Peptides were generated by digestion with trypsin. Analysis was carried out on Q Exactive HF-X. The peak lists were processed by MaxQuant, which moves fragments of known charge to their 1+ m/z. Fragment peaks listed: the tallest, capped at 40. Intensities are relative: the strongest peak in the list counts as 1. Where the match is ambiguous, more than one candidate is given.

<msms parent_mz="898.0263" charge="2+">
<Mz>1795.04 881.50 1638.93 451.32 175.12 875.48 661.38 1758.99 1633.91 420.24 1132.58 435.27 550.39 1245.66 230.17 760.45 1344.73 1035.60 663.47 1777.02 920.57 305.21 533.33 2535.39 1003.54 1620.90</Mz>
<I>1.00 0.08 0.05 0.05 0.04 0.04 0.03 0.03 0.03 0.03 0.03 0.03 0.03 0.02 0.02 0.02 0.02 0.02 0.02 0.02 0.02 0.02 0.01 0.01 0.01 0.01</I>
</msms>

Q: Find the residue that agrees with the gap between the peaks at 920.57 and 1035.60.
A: A residue mass of 115.03, that of aspartate (D), matches the observed gap of 115.03.

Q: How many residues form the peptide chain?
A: 10 residues long.

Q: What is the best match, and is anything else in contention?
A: [TMTpro]-DLQVDQEIVK[TMTpro] (prob. 99%)

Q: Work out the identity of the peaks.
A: 305.21 = cleaved tag, 420.24 = b1, 451.32 = y1, 533.33 = b2, 550.39 = y2, 661.38 = b3, 663.47 = y3, 760.45 = b4, 875.48 = b5, 920.57 = y5, 1003.54 = b6, 1035.60 = y6, 1132.58 = b7, 1245.66 = b8, 1344.73 = b9, 1795.04 = precursor

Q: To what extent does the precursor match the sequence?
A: theoretical_mz=898.0265; error=-0.2 ppm.

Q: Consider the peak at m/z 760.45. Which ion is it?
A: m/z 760.45 is assigned as b4, that is, the first 4 residues (DLQV), charge 1+.

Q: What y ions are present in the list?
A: y1, y2, y3, y5 and y6.